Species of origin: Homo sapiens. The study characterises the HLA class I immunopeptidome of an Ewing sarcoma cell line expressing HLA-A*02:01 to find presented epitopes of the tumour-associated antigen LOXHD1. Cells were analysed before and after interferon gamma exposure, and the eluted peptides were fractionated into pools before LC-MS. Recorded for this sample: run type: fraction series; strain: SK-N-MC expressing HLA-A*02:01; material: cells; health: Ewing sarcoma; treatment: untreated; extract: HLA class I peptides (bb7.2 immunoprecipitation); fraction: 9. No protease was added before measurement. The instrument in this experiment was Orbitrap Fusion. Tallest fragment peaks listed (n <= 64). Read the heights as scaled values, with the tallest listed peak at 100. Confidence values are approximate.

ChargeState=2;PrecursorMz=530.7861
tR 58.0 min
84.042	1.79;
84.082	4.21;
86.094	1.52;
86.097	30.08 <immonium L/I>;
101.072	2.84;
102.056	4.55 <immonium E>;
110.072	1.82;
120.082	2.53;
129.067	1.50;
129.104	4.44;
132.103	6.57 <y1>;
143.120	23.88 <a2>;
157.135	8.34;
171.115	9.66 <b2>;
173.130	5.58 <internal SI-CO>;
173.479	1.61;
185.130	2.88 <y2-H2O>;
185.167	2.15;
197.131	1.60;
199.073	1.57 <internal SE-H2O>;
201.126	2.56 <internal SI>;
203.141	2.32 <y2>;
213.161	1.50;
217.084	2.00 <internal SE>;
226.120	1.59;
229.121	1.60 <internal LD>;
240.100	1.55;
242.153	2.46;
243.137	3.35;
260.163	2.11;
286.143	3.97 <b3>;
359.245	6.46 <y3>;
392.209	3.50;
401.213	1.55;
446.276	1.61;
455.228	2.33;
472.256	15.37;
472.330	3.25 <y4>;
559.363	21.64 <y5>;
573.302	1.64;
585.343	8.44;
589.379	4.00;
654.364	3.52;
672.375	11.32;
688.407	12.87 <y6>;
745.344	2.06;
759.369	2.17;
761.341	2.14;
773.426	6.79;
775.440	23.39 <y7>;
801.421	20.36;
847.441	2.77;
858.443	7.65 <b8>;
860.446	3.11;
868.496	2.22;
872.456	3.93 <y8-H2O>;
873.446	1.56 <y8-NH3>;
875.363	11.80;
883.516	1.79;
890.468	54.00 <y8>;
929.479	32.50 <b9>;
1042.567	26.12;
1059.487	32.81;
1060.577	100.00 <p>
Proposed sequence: GLDSESIRAL
Est. probability: 99%
Other candidates: n/a
Explained intensity: 63%
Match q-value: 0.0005
Protein: Zinc finger CCCH domain-containing protein 7B (ZC3H7B, Q9UGR2)
Location: 110-119
Species: Homo sapiens
Precursor neutral mass: 1059.558 Da
Residues the ladder does not order: G1-L2